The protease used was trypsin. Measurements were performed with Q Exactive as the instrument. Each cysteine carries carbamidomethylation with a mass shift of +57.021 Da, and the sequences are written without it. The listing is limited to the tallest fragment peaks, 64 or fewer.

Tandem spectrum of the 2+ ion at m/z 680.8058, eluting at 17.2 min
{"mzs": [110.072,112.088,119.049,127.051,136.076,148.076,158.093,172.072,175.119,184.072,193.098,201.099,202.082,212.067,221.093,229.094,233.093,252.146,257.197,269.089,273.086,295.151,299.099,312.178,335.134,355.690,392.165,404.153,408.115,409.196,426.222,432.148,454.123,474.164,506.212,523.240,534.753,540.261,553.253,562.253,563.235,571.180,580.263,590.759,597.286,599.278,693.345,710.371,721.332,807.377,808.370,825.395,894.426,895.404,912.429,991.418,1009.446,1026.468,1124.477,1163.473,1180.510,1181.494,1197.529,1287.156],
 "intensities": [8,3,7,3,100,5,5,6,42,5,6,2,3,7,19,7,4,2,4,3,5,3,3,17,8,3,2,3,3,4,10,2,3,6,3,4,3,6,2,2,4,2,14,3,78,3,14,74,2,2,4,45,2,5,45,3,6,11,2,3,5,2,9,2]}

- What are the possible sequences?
  YGNNSDLGNNHR
Confidence in the match: 99%
Next best: nothing close

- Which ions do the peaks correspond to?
  110.072 is imm. H | 112.088 is imm. R-NH3 | 136.076 is imm. Y | 158.093 is y1-NH3 | 172.072 is GN internal | 175.119 is y1 | 184.072 is NS-H2O internal | 193.098 is a2 | 201.099 is NN-CO internal | 202.082 is NS internal | 221.093 is b2 | 229.094 is NN internal | 295.151 is y2-NH3 | 312.178 is y2 | 335.134 is b3 | 355.690 is y6²⁺ | 409.196 is y3-NH3 | 426.222 is y3 | 432.148 is b4-NH3 | 523.240 is y4-NH3 | 540.261 is y4 | 562.253 is y10-NH3²⁺ | 580.263 is y5-NH3 | 590.759 is y11-NH3²⁺ | 597.286 is y5 | 599.278 is y11²⁺ | 693.345 is y6-NH3 | 710.371 is y6 | 807.377 is y7-H2O | 808.370 is y7-NH3 | 825.395 is y7 | 894.426 is y8-H2O | 895.404 is y8-NH3 | 912.429 is y8 | 1009.446 is y9-NH3 | 1026.468 is y9 | 1180.510 is y11-NH3 | 1197.529 is y11